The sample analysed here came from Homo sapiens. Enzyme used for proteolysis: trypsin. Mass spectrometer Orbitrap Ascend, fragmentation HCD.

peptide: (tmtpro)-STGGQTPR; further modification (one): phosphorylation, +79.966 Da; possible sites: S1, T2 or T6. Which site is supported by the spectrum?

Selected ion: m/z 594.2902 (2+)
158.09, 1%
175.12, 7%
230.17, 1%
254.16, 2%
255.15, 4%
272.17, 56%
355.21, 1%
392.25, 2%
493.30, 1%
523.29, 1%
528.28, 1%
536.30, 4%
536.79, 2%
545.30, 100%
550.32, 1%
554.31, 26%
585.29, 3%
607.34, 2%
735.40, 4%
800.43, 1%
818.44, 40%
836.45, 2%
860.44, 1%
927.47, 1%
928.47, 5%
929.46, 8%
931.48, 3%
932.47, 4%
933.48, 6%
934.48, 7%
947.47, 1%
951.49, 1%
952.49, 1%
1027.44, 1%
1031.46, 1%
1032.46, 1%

Putting the modification on T6 matches b2 at 493.30, b4 at 607.34 and b5 at 735.40; putting it on T2 does not. The fragment evidence, b1 at 392.25, b4 at 607.34 and b5 at 735.40, agrees with T6 but not with S1. The site is T6: (tmtpro)-STGGQT(ph)PR.

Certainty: 0.99
Assignments:
158.09  y1-NH3
175.12  y1
254.16  y2-H2O
255.15  y2-NH3
272.17  y2
355.21  y3-H3PO4
392.25  b1
493.30  b2
545.30  parent-H3PO4++
550.32  b3
585.29  parent-H2O++
607.34  b4
735.40  b5
818.44  b6-H3PO4